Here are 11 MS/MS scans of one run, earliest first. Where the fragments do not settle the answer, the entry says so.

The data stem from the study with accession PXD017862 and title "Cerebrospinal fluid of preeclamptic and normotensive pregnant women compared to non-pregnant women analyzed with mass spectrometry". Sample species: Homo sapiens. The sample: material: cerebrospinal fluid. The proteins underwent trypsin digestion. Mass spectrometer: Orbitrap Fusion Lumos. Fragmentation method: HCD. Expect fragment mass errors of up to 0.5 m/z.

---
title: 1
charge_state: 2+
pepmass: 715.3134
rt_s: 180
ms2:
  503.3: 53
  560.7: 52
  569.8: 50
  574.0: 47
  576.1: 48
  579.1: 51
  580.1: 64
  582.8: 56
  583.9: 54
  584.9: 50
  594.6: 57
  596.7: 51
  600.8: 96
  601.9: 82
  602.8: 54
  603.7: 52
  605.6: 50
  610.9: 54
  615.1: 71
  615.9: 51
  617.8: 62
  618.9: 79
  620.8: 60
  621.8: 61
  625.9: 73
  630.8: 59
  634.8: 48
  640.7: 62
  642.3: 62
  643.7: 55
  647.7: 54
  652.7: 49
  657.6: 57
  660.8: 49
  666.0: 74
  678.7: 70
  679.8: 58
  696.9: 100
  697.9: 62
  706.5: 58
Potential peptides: {"VTC(cam)KN(deam)GQGNC(cam)YK": "uncertain", "VTC(cam)KNGQ(deam)GNC(cam)YK": "outside chance", "VTC(cam)KNGQGN(deam)C(cam)YK": "outside chance"}
Positional isomers that this scan does not fully resolve.
Peak annotations under the best match:
706.5: parent-H2O(2+)

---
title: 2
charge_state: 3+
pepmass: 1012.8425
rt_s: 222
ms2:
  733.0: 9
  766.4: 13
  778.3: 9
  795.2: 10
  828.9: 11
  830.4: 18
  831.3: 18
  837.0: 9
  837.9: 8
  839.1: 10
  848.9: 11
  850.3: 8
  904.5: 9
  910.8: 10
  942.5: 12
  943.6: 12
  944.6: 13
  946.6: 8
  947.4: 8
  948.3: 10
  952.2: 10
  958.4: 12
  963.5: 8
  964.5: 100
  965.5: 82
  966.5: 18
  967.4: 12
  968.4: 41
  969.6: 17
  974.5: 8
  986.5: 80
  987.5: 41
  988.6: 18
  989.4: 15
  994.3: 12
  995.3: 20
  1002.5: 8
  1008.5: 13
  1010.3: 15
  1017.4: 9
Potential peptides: {"KEDACVQNGLRPKCDDQGSAALAHIIQR": "uncertain"}
Peak annotations: none

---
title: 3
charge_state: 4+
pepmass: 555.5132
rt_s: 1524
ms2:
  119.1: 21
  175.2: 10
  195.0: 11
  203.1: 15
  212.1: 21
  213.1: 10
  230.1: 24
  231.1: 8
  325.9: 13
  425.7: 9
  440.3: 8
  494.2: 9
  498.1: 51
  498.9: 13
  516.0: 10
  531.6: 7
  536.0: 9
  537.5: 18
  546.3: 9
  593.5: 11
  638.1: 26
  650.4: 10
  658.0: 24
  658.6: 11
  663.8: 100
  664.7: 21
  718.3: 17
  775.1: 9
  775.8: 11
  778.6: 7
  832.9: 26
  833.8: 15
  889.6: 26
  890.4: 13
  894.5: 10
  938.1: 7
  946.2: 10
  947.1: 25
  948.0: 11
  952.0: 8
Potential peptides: {"TQPN(deam)LDNC(cam)PFHDQ(deam)PHLKR": "uncertain", "TQPNLDN(deam)C(cam)PFHDQ(deam)PHLKR": "outside chance", "TQPN(deam)LDN(deam)C(cam)PFHDQPHLKR": "outside chance"}
Positional isomers that this scan does not fully resolve.
Peak annotations under the best match:
832.9: y13(2+)
889.6: y14(2+)
947.1: y15(2+)
230.1: b2
212.1: b2-H2O
718.3: y11(2+)
325.9: y5(2+)
593.5: y14(3+)
775.8: y12(2+)
650.4: y5
894.5: y7
175.2: y1
938.1: y15-H2O(2+)

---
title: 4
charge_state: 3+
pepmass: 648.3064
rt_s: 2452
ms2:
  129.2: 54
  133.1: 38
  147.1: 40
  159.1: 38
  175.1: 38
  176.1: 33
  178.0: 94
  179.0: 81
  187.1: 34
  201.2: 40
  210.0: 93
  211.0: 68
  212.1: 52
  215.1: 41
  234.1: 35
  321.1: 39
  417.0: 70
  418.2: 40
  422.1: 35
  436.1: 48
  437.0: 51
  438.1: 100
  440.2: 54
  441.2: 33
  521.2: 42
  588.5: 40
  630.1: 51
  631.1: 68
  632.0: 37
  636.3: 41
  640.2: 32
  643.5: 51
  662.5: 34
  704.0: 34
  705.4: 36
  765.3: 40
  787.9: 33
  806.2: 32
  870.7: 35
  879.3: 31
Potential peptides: {"ADLAKYIC(cam)ENQ(deam)DSISSK": "probable", "ADLAKYIC(cam)EN(deam)QDSISSK": "outside chance"}
Positional isomers that this scan does not fully resolve.
Mass error: -0.8 ppm
Cleavages seen: 8 of 16
Order not fixed by the main ion series: A1-D2, L3-E9, S13-I14
Peak annotations under the best match:
440.2: y8(2+)
521.2: y5
636.3: y6
765.3: y7
147.1: y1
321.1: y3
159.1: a2
234.1: y2
187.1: b2
879.3: y15(2+) or y8

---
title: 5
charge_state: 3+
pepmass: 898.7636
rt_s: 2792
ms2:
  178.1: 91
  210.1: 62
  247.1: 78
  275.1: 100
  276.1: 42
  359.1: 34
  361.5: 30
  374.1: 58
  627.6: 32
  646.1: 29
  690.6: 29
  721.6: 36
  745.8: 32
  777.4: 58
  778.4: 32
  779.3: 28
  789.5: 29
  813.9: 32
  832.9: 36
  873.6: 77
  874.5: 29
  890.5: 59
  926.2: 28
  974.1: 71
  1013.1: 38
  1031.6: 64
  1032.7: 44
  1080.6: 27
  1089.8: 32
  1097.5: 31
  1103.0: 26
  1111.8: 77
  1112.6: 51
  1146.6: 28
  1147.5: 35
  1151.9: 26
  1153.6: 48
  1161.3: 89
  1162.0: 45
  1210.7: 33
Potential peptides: unassigned

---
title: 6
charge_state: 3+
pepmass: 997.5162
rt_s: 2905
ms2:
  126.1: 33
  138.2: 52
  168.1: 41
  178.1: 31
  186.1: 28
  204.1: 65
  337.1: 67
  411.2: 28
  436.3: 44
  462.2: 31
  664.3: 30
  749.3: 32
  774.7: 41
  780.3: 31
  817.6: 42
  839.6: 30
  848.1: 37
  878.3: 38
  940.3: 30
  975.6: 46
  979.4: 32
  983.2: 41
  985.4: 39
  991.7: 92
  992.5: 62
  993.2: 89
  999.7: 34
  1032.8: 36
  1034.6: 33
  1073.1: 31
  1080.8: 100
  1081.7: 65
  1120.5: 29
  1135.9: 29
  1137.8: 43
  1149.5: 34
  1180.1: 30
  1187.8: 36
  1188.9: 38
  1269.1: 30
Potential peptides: {"EPQVYTLPPSREEMTKNQVSLTCLVK": "uncertain"}
Peak annotations:
1080.8: y19(2+)
991.7: parent-H2O(3+)
878.3: b23(3+)
1187.8: y21(2+)
462.2: y4
940.3: y16(2+)
1269.1: y22(2+)

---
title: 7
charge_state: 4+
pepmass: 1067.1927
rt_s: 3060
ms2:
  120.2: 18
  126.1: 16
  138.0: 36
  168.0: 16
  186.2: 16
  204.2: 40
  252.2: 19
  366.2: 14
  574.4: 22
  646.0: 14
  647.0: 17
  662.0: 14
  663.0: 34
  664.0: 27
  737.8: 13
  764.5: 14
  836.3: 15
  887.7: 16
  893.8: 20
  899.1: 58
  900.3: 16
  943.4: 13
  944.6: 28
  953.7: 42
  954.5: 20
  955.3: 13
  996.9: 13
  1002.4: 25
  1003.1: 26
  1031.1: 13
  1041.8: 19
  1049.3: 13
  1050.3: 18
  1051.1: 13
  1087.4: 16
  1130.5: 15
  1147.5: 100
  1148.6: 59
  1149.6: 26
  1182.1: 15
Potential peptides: {"NHGVDDDGDDDGDDGGTDGPRHSASDDYFIPSQAFLEAER as its M+1 isotope": "probable"}
Cleavages seen: 8 of 39
Order not fixed by the main ion series: N1-H2, G3-R21, H22-A24, S25-D27, F29-I30, S32-A34, F35-R40
Peak annotations:
1147.5: y10
1148.6: y10 M+1
899.1: b27(3+)
953.7: b28(3+)
944.6: y16(2+)
574.4: y10(2+)
1041.8: b21(2+)
252.2: b2
1050.3: y9
120.2: imm(F)
1130.5: y10-NH3
764.5: y6
1051.1: y9 M+1

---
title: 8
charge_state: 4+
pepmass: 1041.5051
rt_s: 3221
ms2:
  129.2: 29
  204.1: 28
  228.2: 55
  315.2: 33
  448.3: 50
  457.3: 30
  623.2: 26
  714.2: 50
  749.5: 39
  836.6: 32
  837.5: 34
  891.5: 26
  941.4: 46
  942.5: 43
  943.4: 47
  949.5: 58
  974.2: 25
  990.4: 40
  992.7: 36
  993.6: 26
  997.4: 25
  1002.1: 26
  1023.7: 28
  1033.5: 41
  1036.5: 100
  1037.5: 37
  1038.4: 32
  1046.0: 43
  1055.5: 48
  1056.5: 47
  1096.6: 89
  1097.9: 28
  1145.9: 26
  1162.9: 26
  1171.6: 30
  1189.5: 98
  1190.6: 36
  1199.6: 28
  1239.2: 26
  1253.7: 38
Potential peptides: {"VQWKVDNALQSGNSQESVTEQ(deam)DSKDSTYSLSSTLTLSK as its M+1 isotope": "favoured", "VQWKVDN(deam)ALQSGNSQESVTEQ(deam)DSKDSTYSLSSTLTLSK": "outside chance"}
Peak annotations under the best match:
1036.5: y10 or b19(2+)
1189.5: y22(2+)
1096.6: y20(2+)
949.5: y9
228.2: b2
448.3: y4
941.4: b8
1046.0: y19(2+)
749.5: y7
836.6: y8
129.2: y1-H2O
1199.6: y11
1145.9: y21(2+)
623.2: b5-H2O
1239.2: b34(3+)

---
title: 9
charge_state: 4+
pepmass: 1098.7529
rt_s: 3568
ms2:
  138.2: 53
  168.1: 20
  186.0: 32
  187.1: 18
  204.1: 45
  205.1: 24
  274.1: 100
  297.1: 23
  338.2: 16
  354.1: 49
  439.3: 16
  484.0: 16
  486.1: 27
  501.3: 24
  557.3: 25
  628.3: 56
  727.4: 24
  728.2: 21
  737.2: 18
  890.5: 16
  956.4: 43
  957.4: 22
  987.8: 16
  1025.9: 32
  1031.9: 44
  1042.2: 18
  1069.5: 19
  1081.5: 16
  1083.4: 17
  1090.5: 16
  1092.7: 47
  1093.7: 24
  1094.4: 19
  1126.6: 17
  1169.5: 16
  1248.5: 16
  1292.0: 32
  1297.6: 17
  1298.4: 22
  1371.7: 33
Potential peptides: {"EGQGFVSEDEYLEISDIKRDQSGEYEC(cam)SALNDVAAPDVR as its M+1 isotope": "uncertain"}
Peak annotations:
274.1: y2
628.3: y6
354.1: b4-H2O
1031.9: y19-H2O(2+)
956.4: y9
1292.0: b23(2+)
486.1: y4
557.3: y5
727.4: y7
297.1: b3-H2O
957.4: y9 M+1
1069.5: y10

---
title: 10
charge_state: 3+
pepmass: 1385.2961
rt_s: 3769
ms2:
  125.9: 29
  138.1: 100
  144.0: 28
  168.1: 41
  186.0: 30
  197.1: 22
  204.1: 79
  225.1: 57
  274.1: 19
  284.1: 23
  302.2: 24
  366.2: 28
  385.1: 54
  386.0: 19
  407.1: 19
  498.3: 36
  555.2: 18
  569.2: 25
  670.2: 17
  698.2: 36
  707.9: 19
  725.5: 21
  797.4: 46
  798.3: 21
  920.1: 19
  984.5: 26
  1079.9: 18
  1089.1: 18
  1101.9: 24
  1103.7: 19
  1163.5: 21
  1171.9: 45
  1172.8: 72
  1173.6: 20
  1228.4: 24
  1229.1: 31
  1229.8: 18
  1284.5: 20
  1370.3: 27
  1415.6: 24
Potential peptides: {"SHC(cam)IAEVENDEMPADLPSLAADFVESKDVC(cam)KN(deam)YAEAK": "favoured"}
Peak annotations:
225.1: b2
385.1: b3
797.4: b7
1171.9: y21(2+)
498.3: b4
698.2: b6
1370.3: y25(2+)
984.5: y8
569.2: b5
1228.4: y22(2+)
1415.6: b12
197.1: a2
798.3: b7 M+1
1284.5: b11
386.0: b3 M+1
1079.9: y19(2+)

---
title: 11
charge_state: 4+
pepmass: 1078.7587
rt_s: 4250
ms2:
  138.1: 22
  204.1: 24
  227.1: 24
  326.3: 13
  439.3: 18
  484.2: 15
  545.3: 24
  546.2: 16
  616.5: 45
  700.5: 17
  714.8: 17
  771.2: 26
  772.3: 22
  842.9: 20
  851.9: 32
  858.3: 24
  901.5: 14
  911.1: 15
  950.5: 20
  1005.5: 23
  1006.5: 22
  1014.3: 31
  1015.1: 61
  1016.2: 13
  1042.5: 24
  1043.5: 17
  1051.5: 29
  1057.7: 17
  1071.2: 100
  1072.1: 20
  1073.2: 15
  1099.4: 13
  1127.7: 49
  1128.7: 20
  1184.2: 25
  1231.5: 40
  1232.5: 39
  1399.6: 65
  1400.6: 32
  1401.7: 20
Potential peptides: {"YRLHDN(deam)QNGWSGDSAPVELILSDETLPAPEFSPEPESGR as its M+1 isotope": "uncertain", "YRLHDNQ(deam)NGWSGDSAPVELILSDETLPAPEFSPEPESGR as its M+1 isotope": "outside chance", "YRLHDNQ(deam)N(deam)GWSGDSAPVELILSDETLPAPEFSPEPESGR": "outside chance", "YRLHDN(deam)QN(deam)GWSGDSAPVELILSDETLPAPEFSPEPESGR": "outside chance"}
Peak annotations under the best match:
1071.2: b19(2+)
1399.6: y13
1127.7: b20(2+)
616.5: y11(2+)
1231.5: y11
1232.5: y11 M+1
851.9: b15(2+)
1400.6: y13 M+1
1014.3: b18(2+)
771.2: y7
1184.2: b21(2+)
1042.5: b8
858.3: y8
545.3: y5
1005.5: y9
700.5: y13(2+)
1043.5: b8 M+1
1099.4: b9